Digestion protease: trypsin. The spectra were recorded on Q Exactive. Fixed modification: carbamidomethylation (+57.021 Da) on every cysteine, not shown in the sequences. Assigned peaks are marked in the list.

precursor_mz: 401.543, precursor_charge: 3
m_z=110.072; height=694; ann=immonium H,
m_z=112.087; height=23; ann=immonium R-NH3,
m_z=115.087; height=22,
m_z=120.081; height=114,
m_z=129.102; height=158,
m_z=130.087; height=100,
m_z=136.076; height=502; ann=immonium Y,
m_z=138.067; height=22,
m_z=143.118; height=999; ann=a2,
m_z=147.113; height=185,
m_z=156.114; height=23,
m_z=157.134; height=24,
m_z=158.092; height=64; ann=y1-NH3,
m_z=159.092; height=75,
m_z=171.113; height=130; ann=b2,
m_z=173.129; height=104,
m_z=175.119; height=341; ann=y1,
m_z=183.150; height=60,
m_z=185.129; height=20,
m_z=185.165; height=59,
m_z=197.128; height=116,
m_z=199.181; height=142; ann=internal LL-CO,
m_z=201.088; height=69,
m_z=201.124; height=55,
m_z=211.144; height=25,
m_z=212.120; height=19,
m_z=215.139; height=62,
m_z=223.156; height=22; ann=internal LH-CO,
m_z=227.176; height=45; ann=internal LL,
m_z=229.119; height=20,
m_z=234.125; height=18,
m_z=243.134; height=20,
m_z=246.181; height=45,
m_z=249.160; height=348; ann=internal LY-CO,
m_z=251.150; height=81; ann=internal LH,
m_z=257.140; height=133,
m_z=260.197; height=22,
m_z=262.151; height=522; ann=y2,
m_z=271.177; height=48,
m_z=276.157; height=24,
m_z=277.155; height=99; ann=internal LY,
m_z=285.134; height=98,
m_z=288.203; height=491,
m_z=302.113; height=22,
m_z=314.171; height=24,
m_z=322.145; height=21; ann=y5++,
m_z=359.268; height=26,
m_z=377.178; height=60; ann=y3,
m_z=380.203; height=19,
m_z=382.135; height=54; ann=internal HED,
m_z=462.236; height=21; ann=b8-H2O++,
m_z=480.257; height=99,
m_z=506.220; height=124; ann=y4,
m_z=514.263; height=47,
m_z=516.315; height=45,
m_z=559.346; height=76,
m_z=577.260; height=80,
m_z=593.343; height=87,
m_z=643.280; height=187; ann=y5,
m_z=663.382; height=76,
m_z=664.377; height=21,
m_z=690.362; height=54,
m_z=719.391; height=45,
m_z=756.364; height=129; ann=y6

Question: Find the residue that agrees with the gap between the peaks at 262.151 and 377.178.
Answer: A residue mass of 115.027, that of aspartate (D), matches the observed gap of 115.027.

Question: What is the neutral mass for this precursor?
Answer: Applying (m/z − 1.00728) × 3 yields 1201.607 Da.

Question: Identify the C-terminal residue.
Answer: Arginine, R.

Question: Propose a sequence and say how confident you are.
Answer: {"GLLYLHEDSR": "very high, 99%"}

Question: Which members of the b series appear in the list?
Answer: b2.

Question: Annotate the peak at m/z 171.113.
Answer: The ion observed at m/z 171.113 is b2. It represents the first 2 residues (GL), charge 1+.

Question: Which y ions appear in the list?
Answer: y1, y2, y3, y4, y5 and y6.

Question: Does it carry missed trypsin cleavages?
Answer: The peptide contains none.